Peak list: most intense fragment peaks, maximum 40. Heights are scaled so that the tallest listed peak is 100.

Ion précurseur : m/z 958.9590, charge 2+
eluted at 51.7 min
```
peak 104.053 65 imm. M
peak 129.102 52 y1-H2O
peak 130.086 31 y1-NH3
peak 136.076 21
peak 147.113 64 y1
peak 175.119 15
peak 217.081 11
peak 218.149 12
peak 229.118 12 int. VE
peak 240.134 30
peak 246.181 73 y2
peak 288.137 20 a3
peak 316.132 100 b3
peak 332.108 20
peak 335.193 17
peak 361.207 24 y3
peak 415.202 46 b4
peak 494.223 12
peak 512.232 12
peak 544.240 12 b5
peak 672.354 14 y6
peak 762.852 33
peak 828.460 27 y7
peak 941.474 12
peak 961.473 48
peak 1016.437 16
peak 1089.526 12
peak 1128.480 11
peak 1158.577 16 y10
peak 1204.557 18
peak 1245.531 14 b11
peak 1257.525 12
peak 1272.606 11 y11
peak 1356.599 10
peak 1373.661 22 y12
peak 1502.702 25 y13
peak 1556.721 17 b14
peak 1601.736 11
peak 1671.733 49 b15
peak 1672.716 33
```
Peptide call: (fo)-VGMVETNSQDRPVDDVK
Confidence: 90%
PTMs: formylation on the N-terminus
Molecular formula: C78H129N23O31S
Mass error: +4.6 ppm
Share of listed intensity explained: 66%
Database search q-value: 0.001
Species: Homo sapiens

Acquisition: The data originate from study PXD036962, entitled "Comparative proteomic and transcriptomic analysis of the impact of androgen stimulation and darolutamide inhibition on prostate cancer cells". In terms of species, the sample is from Homo sapiens. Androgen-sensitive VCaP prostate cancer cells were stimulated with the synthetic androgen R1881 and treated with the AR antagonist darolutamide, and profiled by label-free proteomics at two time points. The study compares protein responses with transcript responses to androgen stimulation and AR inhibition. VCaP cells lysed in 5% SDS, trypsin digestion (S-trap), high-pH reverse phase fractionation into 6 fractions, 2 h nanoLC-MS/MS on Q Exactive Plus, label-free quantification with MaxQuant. Experimental condition: strain: VCaP; material: prostate cancer cell line. The peptides come from proteins digested with trypsin. Measured on Q Exactive Plus (HCD).